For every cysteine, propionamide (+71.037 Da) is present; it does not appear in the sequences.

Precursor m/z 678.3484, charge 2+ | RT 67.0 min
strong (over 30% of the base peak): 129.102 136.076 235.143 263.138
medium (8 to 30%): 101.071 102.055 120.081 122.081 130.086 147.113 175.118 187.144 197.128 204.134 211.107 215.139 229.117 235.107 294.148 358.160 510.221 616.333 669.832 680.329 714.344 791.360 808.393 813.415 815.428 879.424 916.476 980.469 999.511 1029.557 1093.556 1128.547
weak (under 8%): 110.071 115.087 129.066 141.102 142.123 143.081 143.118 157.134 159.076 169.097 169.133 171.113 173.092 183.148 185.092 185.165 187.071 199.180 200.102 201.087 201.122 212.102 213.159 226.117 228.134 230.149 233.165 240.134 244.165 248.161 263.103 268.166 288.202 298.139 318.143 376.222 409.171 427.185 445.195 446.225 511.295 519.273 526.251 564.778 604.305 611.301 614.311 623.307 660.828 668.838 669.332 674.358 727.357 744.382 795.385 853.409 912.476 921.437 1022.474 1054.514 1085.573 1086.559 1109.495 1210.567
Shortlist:
* YVLTAQGLTDM(ox)K | confident
Modifications: oxidation on M11 | Elemental formula: C59H98N14O20S | Error: +1.5 ppm | Cleavages seen: 10 of 11 | Neutral mass: 1354.682 Da | Stretches of unproven order: Y1-V2
Ion assignments:
mz,ion
101.071,imm. Q
129.102,y1-H2O
130.086,y1-NH3
136.076,imm. Y
143.118,int(GL-CO)
147.113,y1
171.113,int(GL)
173.092,int(TA)
185.165,int(VL-CO)
187.144,int(LT-CO)
197.128,int(LT-H2O)
200.102,int(AQ)
213.159,int(VL)
215.139,int(LT)
230.149,y2-CH4SO
235.143,a2
263.138,b2
294.148,y2
376.222,b3
409.171,y3
446.225,y4-CH4SO
510.221,y4
616.333,y6-CH4SO
623.307,y5
669.832,p-NH3++
680.329,y6
791.360,y7-NH3
808.393,y7
815.428,y8-CH4SO
879.424,y8
916.476,y9-CH4SO
980.469,y9
1029.557,y10-CH4SO
1093.556,y10

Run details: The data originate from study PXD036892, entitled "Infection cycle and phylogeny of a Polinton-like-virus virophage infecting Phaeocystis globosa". Experimental condition: method: Q Exactive HF. Proteolysis: trypsin. The spectra were recorded with HCD fragmentation.